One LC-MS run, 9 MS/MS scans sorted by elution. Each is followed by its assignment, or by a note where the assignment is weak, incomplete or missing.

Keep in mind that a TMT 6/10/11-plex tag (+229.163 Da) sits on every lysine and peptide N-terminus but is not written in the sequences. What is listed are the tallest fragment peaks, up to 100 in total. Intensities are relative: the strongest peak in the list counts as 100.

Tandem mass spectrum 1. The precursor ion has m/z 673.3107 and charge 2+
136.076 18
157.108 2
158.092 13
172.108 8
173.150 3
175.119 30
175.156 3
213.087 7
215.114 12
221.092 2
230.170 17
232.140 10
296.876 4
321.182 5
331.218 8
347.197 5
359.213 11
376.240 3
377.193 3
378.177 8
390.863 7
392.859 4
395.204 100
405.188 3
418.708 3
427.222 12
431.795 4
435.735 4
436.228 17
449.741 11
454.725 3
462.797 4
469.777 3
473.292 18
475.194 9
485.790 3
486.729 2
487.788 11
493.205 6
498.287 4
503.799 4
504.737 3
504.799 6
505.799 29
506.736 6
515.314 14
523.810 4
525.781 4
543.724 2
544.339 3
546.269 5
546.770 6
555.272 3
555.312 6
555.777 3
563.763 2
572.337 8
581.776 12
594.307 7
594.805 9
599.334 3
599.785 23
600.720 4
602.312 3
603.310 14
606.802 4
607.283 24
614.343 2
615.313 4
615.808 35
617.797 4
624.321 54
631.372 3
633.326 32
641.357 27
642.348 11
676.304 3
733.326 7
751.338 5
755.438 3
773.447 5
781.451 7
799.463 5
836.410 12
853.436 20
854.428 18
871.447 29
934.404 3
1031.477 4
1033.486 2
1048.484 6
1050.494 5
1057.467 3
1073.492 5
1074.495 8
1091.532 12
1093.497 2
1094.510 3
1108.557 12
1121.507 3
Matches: {"ERGS[Phospho]PDYGR": 0.99}
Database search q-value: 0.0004
Fragment matches: 395.204 -> y3+; 624.321 -> precursor-H3PO4++; 175.119 -> y1+; 641.357 -> b4-H3PO4+; 607.283 -> y5+; 853.436 -> b6-H3PO4+; 136.076 -> immonium Y; 230.170 -> whole tag; 515.314 -> b2+; 158.092 -> y1-NH3+; 215.114 -> y2-NH3+; 427.222 -> b6-H3PO4++; 359.213 -> b1+; 232.140 -> y2+; 378.177 -> y3-NH3+; 572.337 -> b3+; 331.218 -> a1+; 733.326 -> y7-H3PO4+; 213.087 -> internal PD; 555.312 -> b3-NH3+; 493.205 -> y4-NH3+; 321.182 -> b4-H3PO4++; 498.287 -> b2-NH3+; 676.304 -> y6-H3PO4+; 377.193 -> y3-H2O+; 544.339 -> a3+; 157.108 -> y1-H2O+; 221.092 -> internal YG

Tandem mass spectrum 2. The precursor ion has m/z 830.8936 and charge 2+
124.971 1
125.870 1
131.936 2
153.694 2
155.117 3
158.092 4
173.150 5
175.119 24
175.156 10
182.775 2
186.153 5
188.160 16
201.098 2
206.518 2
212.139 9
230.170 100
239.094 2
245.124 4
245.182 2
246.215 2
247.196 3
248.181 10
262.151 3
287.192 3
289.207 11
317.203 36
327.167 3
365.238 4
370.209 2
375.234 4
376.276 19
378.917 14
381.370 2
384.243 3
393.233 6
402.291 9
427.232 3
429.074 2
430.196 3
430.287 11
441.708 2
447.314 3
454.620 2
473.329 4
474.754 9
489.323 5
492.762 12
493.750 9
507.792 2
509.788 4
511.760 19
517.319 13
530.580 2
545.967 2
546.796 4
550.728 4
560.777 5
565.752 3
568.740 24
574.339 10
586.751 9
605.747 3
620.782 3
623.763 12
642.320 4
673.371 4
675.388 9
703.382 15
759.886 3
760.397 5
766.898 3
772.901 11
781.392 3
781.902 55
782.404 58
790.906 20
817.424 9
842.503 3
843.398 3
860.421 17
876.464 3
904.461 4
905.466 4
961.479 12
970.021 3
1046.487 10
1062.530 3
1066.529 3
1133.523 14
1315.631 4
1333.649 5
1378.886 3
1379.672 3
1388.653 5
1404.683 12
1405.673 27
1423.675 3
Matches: {"SLSGEGGSGTGS[Phospho]LSR": 0.90, "SLSGEGGSGT[Phospho]GSLSR": 0.10}
Too few site-determining ions to place the modification firmly.
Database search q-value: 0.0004
Fragment matches, taking the likeliest candidate: 230.170 -> whole tag; 782.404 -> precursor-H3PO4++ isotope; 781.902 -> precursor-H3PO4++; 317.203 -> b1+; 175.119 -> y1+; 860.421 -> y10-H3PO4+; 703.382 -> b5+; 1133.523 -> y13-H3PO4+; 517.319 -> b3+; 961.479 -> b9+; 289.207 -> a1+; 430.287 -> b2+; 1046.487 -> y12-H3PO4+; 574.339 -> b4+; 675.388 -> a5+; 402.291 -> a2+; 817.424 -> b7+; 489.323 -> a3+; 760.397 -> b6+; 245.124 -> y2-NH3+; 905.466 -> b8+ isotope; 158.092 -> y1-NH3+; 375.234 -> y3+; 904.461 -> b8+; 876.464 -> a8+; 262.151 -> y2+; 1062.530 -> b10+

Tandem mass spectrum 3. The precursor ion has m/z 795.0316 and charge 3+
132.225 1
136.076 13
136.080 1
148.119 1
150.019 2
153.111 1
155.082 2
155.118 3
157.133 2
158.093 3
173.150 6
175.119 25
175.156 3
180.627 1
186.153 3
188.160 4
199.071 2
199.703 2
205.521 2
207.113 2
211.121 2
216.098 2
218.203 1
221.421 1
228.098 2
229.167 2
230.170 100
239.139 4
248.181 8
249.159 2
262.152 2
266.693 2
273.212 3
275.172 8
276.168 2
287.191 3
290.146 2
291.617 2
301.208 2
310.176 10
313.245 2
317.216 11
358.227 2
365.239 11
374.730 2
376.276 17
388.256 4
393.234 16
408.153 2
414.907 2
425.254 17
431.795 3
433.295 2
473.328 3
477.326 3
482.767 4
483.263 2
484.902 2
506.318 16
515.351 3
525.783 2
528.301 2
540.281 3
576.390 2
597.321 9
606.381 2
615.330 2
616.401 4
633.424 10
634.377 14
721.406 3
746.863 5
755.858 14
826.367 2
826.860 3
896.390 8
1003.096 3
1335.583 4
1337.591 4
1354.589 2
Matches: {"YLQSGS[Phospho]EDDDDTDTKR": 0.95, "YLQS[Phospho]GSEDDDDTDTKR": 0.05}
Too few site-determining ions to place the modification firmly.
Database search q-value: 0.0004
Fragment matches, taking the likeliest candidate: 230.170 -> whole tag; 175.119 -> y1+; 425.254 -> y5++; 393.234 -> b1+; 506.318 -> b2+; 634.377 -> b3+; 136.076 -> immonium Y; 365.239 -> a1+; 317.216 -> y3++; 633.424 -> y3+; 482.767 -> y6++; 616.401 -> y3-NH3+; 158.093 -> y1-NH3+; 721.406 -> b4+; 515.351 -> y2-NH3+; 540.281 -> y7++; 826.367 -> y13-H3PO4++; 606.381 -> a3+; 266.693 -> y2++; 374.730 -> y4++

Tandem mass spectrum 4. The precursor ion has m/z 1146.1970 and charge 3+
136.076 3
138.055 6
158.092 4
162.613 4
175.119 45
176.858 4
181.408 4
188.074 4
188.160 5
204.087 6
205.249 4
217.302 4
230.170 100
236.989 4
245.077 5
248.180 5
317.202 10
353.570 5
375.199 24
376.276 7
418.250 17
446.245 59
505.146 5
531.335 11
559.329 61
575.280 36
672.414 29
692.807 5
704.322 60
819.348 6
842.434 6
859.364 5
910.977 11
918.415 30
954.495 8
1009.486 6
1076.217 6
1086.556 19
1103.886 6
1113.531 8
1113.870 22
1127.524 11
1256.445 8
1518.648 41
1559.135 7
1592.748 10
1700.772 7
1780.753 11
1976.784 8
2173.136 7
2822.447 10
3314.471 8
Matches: {"SEIIGNQDKDFDSISS[Phospho]EDVDEAEAER": 0.55, "SEIIGNQDKDFDSIS[Phospho]SEDVDEAEAER": 0.40}
Too few site-determining ions to place the modification firmly.
Fragment matches, taking the likeliest candidate: 230.170 -> whole tag; 559.329 -> b3+; 704.322 -> y6+; 446.245 -> b2+; 175.119 -> y1+; 1518.648 -> y14-H3PO4+; 575.280 -> y5+; 918.415 -> y8+; 672.414 -> b4+; 375.199 -> y3+; 1113.870 -> precursor-H3PO4+++ isotope; 1086.556 -> b8+; 418.250 -> a2+; 531.335 -> a3+; 1780.753 -> y16-H3PO4+; 910.977 -> b12++; 317.202 -> b1+; 954.495 -> b13++; 1113.531 -> precursor-H3PO4+++; 819.348 -> y7+; 245.077 -> internal ED; 158.092 -> y1-NH3+

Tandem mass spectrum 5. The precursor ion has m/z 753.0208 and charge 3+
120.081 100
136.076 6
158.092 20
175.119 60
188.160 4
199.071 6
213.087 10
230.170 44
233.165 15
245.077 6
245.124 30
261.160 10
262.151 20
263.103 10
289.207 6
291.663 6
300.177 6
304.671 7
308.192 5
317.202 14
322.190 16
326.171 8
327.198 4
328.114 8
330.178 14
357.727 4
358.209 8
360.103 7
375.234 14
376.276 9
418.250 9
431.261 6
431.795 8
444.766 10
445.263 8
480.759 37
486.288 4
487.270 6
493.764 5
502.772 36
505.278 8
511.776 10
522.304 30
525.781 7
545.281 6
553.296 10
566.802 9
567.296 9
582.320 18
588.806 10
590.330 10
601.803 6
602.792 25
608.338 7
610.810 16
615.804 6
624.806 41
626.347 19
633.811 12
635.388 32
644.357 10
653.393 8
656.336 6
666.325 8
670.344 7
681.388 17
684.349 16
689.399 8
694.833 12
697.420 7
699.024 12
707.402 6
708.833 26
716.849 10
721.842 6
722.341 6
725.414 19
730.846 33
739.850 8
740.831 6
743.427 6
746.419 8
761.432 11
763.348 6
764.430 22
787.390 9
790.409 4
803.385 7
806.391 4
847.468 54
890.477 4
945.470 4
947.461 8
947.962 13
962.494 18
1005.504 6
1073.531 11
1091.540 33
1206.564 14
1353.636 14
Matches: {"STS[Phospho]RVFDEDM[Oxidation]EIFISR": 0.95}
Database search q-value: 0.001
Fragment matches: 120.081 -> immonium F; 175.119 -> y1+; 847.468 -> y7-CH4SO+; 230.170 -> whole tag; 624.806 -> b9-H3PO4++; 502.772 -> b7-H3PO4++; 1091.540 -> y9-CH4SO+; 635.388 -> y5+; 522.304 -> y4+; 245.124 -> y2-NH3+; 764.430 -> y6+; 262.151 -> y2+; 158.092 -> y1-NH3+; 962.494 -> y8-CH4SO+; 322.190 -> b4-H3PO4++; 1206.564 -> y10-CH4SO+; 375.234 -> y3+; 1353.636 -> y11-CH4SO+; 317.202 -> b1+; 567.296 -> b8-H3PO4++; 418.250 -> b2+; 505.278 -> y4-NH3+; 358.209 -> y3-NH3+; 746.419 -> y6-H2O+; 445.263 -> b6-H3PO4++; 360.103 -> internal DED; 289.207 -> a1+; 487.270 -> b3-H3PO4+

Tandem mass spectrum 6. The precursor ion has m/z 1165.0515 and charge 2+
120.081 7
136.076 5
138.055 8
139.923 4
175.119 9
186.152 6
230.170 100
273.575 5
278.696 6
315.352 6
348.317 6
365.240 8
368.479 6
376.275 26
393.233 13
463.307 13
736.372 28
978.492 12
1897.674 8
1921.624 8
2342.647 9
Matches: {"YVEDLESGFSS[Phospho]DVESK": 0.35, "YVEDLESGFS[Phospho]SDVESK": 0.30, "YVEDLES[Phospho]GFSSDVESK": 0.25}
Too few site-determining ions to place the modification firmly.
Fragment matches, taking the likeliest candidate: 230.170 -> whole tag; 736.372 -> b4+; 376.275 -> y1+; 393.233 -> b1+; 463.307 -> y2+; 978.492 -> b6+; 365.240 -> a1+; 120.081 -> immonium F; 136.076 -> immonium Y

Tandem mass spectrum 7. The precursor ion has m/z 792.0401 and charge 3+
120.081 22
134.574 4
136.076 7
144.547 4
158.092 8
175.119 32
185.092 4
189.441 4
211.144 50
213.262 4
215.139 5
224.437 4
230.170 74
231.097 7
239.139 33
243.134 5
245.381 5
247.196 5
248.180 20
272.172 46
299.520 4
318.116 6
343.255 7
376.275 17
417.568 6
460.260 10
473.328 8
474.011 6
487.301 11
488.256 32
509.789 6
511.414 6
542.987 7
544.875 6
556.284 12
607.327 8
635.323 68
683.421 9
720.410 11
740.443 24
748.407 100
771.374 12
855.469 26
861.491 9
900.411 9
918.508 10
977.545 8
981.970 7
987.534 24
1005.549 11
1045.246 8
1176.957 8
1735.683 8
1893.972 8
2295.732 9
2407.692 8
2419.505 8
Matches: {"EEFLIGSIEEESQSQS[Phospho]PR": 0.85, "EEFLIGSIEEESQS[Phospho]QSPR": 0.10}
Too few site-determining ions to place the modification firmly.
Fragment matches, taking the likeliest candidate: 748.407 -> b4+; 230.170 -> whole tag; 635.323 -> b3+; 272.172 -> y2+; 175.119 -> y1+; 488.256 -> b2+; 987.534 -> b7-H2O+; 120.081 -> immonium F; 556.284 -> y5-H3PO4+; 771.374 -> y7-H3PO4+; 1005.549 -> b7+; 720.410 -> a4+; 918.508 -> b6+; 460.260 -> a2+; 861.491 -> b5+; 900.411 -> y8-H3PO4+; 158.092 -> y1-NH3+; 607.327 -> a3+; 977.545 -> a7+; 243.134 -> internal IE; 215.139 -> internal IE-CO

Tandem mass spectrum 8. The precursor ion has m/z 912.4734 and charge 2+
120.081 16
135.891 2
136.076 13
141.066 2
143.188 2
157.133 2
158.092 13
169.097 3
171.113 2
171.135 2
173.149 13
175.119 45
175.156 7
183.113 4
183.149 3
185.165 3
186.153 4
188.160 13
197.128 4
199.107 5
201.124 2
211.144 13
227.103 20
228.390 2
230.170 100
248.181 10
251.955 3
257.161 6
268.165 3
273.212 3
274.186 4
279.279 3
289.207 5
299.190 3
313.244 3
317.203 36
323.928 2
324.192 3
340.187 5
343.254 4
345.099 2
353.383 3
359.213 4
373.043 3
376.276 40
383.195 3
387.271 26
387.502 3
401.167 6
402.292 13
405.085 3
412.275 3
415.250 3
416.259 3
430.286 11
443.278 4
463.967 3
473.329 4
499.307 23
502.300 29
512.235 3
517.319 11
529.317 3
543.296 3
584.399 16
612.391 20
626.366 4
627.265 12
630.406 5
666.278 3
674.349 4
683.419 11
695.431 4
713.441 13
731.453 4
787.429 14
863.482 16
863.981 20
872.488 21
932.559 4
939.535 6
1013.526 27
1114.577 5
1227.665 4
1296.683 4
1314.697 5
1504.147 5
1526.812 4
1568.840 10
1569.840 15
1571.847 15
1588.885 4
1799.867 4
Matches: {"SISIT[Phospho]PEIGDDIVR": 0.65, "SIS[Phospho]ITPEIGDDIVR": 0.35}
Too few site-determining ions to place the modification firmly.
Fragment matches, taking the likeliest candidate: 230.170 -> whole tag; 175.119 -> y1+; 317.203 -> b1+; 502.300 -> y4+; 1013.526 -> y9+; 387.271 -> y3+; 499.307 -> b3-H2O+; 612.391 -> b4-H2O+; 863.981 -> precursor-H3PO4++ isotope; 863.482 -> precursor-H3PO4++; 787.429 -> y7+; 402.292 -> a2+; 158.092 -> y1-NH3+; 713.441 -> b5-H3PO4+; 627.265 -> internal PEIGDD; 430.286 -> b2+; 517.319 -> b3+; 939.535 -> b7-H3PO4+; 257.161 -> y2-NH3+; 401.167 -> internal IGDD; 340.187 -> internal PEI; 630.406 -> b4+; 289.207 -> a1+; 1296.683 -> y12-H3PO4+; 274.186 -> y2+; 674.349 -> y6+; 512.235 -> internal PEIGD; 412.275 -> b2-H2O+

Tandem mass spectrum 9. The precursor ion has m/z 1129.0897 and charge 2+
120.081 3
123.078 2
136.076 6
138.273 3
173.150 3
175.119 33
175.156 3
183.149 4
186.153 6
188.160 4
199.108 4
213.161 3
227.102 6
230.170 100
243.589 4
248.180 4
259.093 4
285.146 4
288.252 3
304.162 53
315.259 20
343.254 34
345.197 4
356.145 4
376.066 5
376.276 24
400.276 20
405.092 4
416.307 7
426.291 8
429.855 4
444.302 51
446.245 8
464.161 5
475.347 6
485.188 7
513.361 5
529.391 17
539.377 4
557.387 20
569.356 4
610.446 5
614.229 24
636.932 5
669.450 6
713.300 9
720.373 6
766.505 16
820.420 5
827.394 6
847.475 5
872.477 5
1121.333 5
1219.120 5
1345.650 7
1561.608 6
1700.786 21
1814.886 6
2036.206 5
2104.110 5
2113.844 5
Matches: {"LTIPEEEEVLVVEEDER": 0.90}
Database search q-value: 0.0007
Fragment matches: 230.170 -> whole tag; 304.162 -> y2+; 444.302 -> b2+; 343.254 -> b1+; 175.119 -> y1+; 614.229 -> internal PEEEE; 1700.786 -> y14+; 557.387 -> b3+; 315.259 -> a1+; 529.391 -> a3+; 713.300 -> internal PEEEEV; 426.291 -> b2-H2O+; 1345.650 -> y11+; 485.188 -> internal PEEE; 416.307 -> a2+; 227.102 -> internal PE; 356.145 -> internal PEE; 259.093 -> internal EE; 539.377 -> b3-H2O+; 199.108 -> internal PE-CO; 213.161 -> internal VL

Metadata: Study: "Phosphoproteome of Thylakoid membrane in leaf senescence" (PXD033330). Sample source (organism): Arabidopsis thaliana. Recorded for this sample: material: leaf thylakoid membrane; extract: phosphopeptides (Fe3+-NTA IMAC enrichment); fraction: 03. The proteins had been digested by trypsin. Analysis was carried out on Q Exactive.